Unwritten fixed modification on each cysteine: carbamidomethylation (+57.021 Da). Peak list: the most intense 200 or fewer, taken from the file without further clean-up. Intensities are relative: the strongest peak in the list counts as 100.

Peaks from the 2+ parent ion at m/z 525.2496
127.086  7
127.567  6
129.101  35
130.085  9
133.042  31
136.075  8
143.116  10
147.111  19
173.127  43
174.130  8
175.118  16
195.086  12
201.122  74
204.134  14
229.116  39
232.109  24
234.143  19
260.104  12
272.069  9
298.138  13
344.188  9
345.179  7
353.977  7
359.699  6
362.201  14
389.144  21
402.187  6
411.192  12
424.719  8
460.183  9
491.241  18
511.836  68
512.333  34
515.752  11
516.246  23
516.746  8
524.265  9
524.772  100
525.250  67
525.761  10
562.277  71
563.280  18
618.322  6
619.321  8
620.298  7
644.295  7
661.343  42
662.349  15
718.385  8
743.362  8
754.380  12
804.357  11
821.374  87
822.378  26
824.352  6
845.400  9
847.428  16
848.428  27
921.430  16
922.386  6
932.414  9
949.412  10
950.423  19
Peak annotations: 147.111 y1 | 234.143 y2 | 362.201 y3 | 491.241 y4 | 562.277 y5 | 661.343 y6 | 821.374 y7 | 411.192 y7++ | 950.423 y8 | 229.116 b2 | 389.144 b3 | 129.101 y1-H2O | 130.085 y1-NH3 | 344.188 y3-H2O | 345.179 y3-NH3 | 804.357 y7-NH3 | 402.187 y7-H2O++ | 932.414 y8-H2O | 201.122 a2 | 516.246 parent-H2O++ | 232.109 internal CV-CO | 260.104 internal CV | 460.183 internal ECVA | 133.042 imm(C(cam)) | 516.746 parent-H2O++ M+1 | 563.280 y5 M+1 | 662.349 y6 M+1 | 822.378 y7 M+1
Proposed sequence: VECVAEQSK [0.99]
PTMs: only the fixed ones | Elemental formula: C42H72N12O17S | Mass error: -1.2 ppm | Bond coverage: 8 of 8 | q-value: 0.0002 | Measured neutral mass: 1048.485 Da

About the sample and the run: Protease for the digest: trypsin. Data were collected with HCD fragmentation on Orbitrap Exploris 480.